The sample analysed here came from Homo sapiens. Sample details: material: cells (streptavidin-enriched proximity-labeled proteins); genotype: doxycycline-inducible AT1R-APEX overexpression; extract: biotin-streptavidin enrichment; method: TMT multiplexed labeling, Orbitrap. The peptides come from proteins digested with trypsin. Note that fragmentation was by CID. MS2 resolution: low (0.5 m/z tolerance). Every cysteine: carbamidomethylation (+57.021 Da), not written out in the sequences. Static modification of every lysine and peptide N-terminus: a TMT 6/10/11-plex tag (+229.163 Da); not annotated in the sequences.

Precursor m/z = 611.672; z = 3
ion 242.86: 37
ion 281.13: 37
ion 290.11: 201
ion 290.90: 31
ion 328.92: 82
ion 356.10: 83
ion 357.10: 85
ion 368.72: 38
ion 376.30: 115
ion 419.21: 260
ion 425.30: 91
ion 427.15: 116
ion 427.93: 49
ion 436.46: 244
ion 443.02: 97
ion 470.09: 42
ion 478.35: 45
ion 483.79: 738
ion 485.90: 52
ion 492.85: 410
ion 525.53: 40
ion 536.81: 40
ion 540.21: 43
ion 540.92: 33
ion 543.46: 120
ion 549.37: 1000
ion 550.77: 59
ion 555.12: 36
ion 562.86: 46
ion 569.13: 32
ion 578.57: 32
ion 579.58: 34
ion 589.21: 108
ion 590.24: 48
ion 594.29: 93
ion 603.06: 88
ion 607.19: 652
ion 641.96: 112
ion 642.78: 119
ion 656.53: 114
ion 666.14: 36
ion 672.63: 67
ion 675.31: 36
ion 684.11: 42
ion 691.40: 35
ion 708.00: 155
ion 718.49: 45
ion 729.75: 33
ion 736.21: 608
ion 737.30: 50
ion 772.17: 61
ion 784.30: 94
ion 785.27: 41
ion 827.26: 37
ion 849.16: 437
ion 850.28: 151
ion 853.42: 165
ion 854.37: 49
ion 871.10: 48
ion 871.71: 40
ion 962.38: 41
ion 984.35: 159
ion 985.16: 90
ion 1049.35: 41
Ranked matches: {"SILLQSLIEGMEDR": "firm, 99%"}
Explained intensity: 74% | Cleavages seen: 10 of 13 | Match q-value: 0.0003 | Source protein: Zinc finger FYVE domain-containing protein 16 (ZFYVE16, Q7Z3T8) | Position in protein: 441-454 | Taxon: Homo sapiens | Order not fixed by the main ion series: S1-L3, D13-R14
Peak assignments:
290.11  y2
419.21  y3
425.30  y7²⁺
436.46  b6²⁺
483.79  b7-H2O²⁺
492.85  b7²⁺
543.46  b3
549.37  b8²⁺
589.21  y10²⁺ or y5-H2O
607.19  y5
642.78  b10²⁺
656.53  b4
708.00  b11²⁺
736.21  y6
737.30  y6 isotope
784.30  b5
785.27  b5 isotope
849.16  y7
850.28  y7 isotope
853.42  b6-H2O
962.38  y8
984.35  b7
985.16  b7 isotope
1049.35  y9